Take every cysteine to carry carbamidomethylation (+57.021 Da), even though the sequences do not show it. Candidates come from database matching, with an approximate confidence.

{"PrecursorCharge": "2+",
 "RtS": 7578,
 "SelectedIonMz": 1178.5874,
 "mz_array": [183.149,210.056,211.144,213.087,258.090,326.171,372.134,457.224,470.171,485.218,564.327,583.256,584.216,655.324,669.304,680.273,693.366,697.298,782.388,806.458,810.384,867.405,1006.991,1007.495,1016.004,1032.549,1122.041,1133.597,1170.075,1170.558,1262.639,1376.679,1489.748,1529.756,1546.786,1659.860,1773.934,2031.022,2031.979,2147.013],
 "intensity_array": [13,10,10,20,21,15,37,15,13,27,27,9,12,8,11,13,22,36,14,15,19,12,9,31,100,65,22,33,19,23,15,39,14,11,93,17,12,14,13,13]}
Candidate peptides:
- IPDPCNIGLNETPEIENRFK (99%)
Theoretical neutral mass: 2355.1529 Da
Intensity explained: 92%
Protein match: ATP synthase subunit d, mitochondrial (atp-5, Q17763)
Order not shown by the fragments: P4-C5, P13-E14, N17-K20
What each peak is:
m/z 564.327: y(4)
m/z 693.366: y(5)
m/z 806.458: y(6)
m/z 1032.549: y(8)
m/z 1133.597: y(9)
m/z 1262.639: y(10)
m/z 1376.679: y(11)
m/z 1489.748: y(12)
m/z 1546.786: y(13)
m/z 1659.860: y(14)
m/z 1773.934: y(15)
m/z 2031.022: y(17)
m/z 1016.004: y(17)++
m/z 1122.041: y(19)++
m/z 211.144: b(2)
m/z 326.171: b(3)
m/z 583.256: b(5)
m/z 697.298: b(6)
m/z 810.384: b(7)
m/z 867.405: b(8)
m/z 1529.756: y(13)-NH3
m/z 1006.991: y(17)-H2O++
m/z 1007.495: y(17)-NH3++
m/z 680.273: b(6)-NH3
m/z 183.149: a(2)
m/z 669.304: a(6)
m/z 782.388: a(7)
m/z 1170.075: parent-NH3++
m/z 213.087: int PD
m/z 258.090: int PC
m/z 372.134: int PCN
m/z 470.171: int PDPC
m/z 485.218: int PCNI
m/z 584.216: int PDPCN
m/z 655.324: int PCNIGL

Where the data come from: Organisms in this study: Caenorhabditis elegans and Homo sapiens. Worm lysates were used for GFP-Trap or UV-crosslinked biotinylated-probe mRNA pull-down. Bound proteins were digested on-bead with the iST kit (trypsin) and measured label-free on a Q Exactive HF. Digestion protease: trypsin. Recorded with HCD fragmentation (instrument: Q Exactive HF).